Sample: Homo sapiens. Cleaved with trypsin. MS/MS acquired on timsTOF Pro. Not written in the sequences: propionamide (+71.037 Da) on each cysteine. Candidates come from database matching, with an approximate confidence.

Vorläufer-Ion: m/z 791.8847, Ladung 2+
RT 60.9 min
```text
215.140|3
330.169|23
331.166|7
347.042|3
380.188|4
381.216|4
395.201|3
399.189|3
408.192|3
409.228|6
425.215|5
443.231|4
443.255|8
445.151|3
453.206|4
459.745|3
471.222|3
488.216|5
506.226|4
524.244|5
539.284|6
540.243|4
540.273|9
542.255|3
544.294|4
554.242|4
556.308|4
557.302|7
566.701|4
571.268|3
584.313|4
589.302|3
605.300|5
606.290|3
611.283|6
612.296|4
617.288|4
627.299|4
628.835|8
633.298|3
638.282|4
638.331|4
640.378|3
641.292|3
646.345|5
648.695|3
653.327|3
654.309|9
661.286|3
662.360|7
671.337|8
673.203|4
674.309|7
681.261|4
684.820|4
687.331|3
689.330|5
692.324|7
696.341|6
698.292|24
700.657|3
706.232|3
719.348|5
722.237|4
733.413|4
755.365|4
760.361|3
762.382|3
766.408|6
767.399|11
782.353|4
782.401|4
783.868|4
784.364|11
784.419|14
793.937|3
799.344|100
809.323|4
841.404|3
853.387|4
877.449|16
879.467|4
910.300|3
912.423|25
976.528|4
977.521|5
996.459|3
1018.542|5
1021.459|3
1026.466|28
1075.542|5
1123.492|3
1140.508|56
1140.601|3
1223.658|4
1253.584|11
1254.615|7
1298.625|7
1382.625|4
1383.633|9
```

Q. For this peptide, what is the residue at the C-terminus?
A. Arginine, i.e. R.

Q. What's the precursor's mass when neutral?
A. 1581.755 Da, calculated as (m/z − 1.00728) × 2.

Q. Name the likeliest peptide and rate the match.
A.
1. SIEINNITCDSFR	confident, 99%

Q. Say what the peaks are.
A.
m/z 799.344: y6
m/z 1140.508: y9
m/z 1026.466: y8
m/z 912.423: y7
m/z 698.292: y5
m/z 330.169: b3
m/z 784.419: b7
m/z 767.399: b7-NH3
m/z 1253.584: y10
m/z 540.273: b5-NH3
m/z 654.309: b6-NH3
m/z 671.337: b6
m/z 443.255: b4
m/z 557.302: b5
m/z 766.408: b7-H2O
m/z 539.284: b5-H2O
m/z 524.244: y4
m/z 506.226: y4-H2O
m/z 1382.625: y11
m/z 681.261: y5-NH3
m/z 627.299: y10++
m/z 653.327: b6-H2O
m/z 471.222: int(EINN)
m/z 1123.492: y9-NH3
m/z 215.140: int(IT)

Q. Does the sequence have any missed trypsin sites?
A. No missed cleavages.

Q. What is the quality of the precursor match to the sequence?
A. The calculated m/z is 791.8801, so the error is +5.8 ppm.